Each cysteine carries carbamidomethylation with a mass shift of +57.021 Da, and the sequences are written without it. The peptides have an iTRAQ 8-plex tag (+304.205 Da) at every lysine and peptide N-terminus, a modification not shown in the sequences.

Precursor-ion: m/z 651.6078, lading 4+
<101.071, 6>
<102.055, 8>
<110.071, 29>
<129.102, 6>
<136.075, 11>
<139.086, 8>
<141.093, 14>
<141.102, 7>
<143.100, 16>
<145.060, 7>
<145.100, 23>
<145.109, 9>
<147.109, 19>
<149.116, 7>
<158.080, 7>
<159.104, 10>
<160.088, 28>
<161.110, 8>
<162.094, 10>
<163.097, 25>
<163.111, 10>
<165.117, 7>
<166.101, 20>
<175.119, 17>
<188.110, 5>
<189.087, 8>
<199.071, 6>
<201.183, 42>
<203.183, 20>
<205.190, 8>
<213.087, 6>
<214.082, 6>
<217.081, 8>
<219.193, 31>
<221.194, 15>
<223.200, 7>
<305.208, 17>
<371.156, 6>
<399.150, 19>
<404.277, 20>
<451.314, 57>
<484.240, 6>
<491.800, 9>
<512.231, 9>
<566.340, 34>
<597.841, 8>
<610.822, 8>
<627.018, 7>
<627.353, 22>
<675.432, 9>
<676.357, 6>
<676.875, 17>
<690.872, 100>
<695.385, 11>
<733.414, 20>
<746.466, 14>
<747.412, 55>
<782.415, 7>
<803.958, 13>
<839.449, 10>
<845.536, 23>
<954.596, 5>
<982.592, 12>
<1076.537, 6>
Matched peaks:
y1 +K: 451.314
y2 +D: 566.340
y3 +E: 695.385
y4 +S: 782.415
b1 +V: 404.277
b4 +TAV: 675.432
b5 +A: 746.466
b6 +V: 845.536
b7 +H: 982.592
b7²⁺: 491.800
b9²⁺ +PD: 597.841
b11²⁺ +GE: 690.872
b12²⁺ +I: 747.412
b13²⁺ +I: 803.958
a7: 954.596
internal SG: 145.060
internal SE-CO: 189.087
internal SE-H2O: 199.071
internal PD: 213.087
internal SE: 217.081
internal PDGE: 399.150
internal PDGEI: 512.231
E immonium: 102.055
H immonium: 110.071
Potential peptides:
1. VTAVAVHPDGEIIASGSEDK (99%)
PTMs: only the fixed ones
Formula: C99[13C]14H187N29[15N]2O38
Precursor error: -1.6 ppm
Share of listed intensity explained: 48%
Backbone bonds with an ion: 13 of 19
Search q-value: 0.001
Source protein: WD-repeat protein (MAE_15280, B0JV16)
Position in protein: 107-126
Species: Microcystis aeruginosa

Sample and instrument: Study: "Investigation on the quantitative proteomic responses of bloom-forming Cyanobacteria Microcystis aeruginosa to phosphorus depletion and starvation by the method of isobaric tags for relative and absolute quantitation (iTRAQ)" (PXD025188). The sample was prepared from Microcystis aeruginosa. Cells ground in liquid nitrogen, TCA/acetone precipitation, SDT lysis, FASP trypsin digestion, 8-plex iTRAQ labelling, pooled, SCX fractionation into 15 fractions, C18 nanoLC-MS/MS (60 min) on Q Exactive, positive mode, top-10 HCD. The sample: strain: FACHB-905; material: cells; medium: BG-11 with varied phosphorus; time: 7 days; mixed conditions: phosphorus 5.4 mg/L (2 replicates), 0.054 mg/L (3 replicates), 0 mg/L (3 replicates); fraction: SCX fraction 10. The enzyme used for digestion was trypsin. The spectra come from Q Exactive HF, and fragmentation was by HCD.